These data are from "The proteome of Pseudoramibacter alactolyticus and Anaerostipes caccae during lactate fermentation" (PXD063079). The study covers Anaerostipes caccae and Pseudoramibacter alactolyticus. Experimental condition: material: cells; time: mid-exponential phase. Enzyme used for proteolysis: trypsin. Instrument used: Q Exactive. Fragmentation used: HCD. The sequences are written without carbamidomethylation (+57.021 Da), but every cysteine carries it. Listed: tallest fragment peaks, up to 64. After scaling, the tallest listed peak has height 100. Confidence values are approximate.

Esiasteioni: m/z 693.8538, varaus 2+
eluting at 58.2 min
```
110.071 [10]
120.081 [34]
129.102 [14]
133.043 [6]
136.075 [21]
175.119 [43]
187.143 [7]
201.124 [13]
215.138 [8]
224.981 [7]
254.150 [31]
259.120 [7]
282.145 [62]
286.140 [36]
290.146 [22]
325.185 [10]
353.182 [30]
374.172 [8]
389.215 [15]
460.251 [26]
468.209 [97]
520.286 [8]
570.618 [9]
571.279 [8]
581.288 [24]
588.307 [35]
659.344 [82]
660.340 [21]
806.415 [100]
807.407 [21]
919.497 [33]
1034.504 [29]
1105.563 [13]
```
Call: [Gln->pyro-Glu]-QAVADLFAQAVDR, 99%
Modifications: cyclisation to pyroglutamate on the N-terminus
Theoretical neutral mass: 1385.6939 Da
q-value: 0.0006
Protein's organism: Pseudoramibacter alactolyticus
Neutral mass: 1385.693 Da
Residues whose order the peaks leave open: Q1-V3
Explained peaks:
120.081 → immonium F
175.119 → y1
254.150 → a3
282.145 → b3
286.140 → internal VAD
290.146 → y2
325.185 → a4
353.182 → b4
389.215 → y3
460.251 → y4
468.209 → b5
571.279 → y5-17
581.288 → b6
588.307 → y5
659.344 → y6
806.415 → y7
919.497 → y8
1105.563 → y10